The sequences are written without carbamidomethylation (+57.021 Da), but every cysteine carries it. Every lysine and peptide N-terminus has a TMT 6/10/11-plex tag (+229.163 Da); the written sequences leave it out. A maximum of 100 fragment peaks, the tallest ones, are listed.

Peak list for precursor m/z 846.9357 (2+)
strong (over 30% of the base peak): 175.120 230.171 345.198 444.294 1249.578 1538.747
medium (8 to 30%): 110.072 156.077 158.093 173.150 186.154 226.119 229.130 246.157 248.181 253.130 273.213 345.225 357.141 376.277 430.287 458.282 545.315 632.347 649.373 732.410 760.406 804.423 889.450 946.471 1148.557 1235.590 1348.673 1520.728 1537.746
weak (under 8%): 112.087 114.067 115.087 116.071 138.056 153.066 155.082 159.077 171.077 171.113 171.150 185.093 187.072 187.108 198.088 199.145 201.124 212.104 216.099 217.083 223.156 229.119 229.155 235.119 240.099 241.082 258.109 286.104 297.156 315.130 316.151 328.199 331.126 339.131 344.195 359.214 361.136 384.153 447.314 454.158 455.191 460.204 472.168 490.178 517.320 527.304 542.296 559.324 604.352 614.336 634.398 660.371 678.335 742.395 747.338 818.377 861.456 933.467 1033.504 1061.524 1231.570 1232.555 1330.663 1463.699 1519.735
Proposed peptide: N[+0.9840]ISSQEGSTDVVAR [very strong, 99%]
Modified residues: deamidation on N1
Error: +2.3 ppm
Organism: Mus musculus
Measured neutral mass: 1691.857 Da
Residues the ladder does not order: none
Marked peaks:
112.087  immonium R-NH3
158.093  y1-NH3
159.077  int EG-CO
171.113  int VA
171.150  int VV-CO
175.120  y1
187.072  int EG
198.088  int SQ-H2O
199.145  int VV
201.124  int IS
216.099  int SQ
217.083  int TD
229.130  y2-NH3
230.171  cleaved tag
240.099  int QE-H2O
246.157  y2
258.109  int QE
315.130  int QEG
316.151  int TDV
328.199  y3-NH3
345.198  b1
345.225  y3
361.136  int GSTD
430.287  a2
444.294  y4
458.282  b2
517.320  a3
527.304  b3-H2O
542.296  y5-NH3
545.315  b3
559.324  y5
604.352  a4
614.336  b4-H2O
632.347  b4
660.371  y6
732.410  a5
742.395  b5-H2O
760.406  b5
804.423  y8
861.456  a6
889.450  b6
933.467  y9
946.471  b7
1033.504  b8
1061.524  y10
1148.557  y11
1231.570  b10-H2O
1232.555  b10-NH3
1235.590  y12
1249.578  b10

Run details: Source species: Mus musculus. Experimental condition: strain: C57BL/6J; material: pancreatic islets.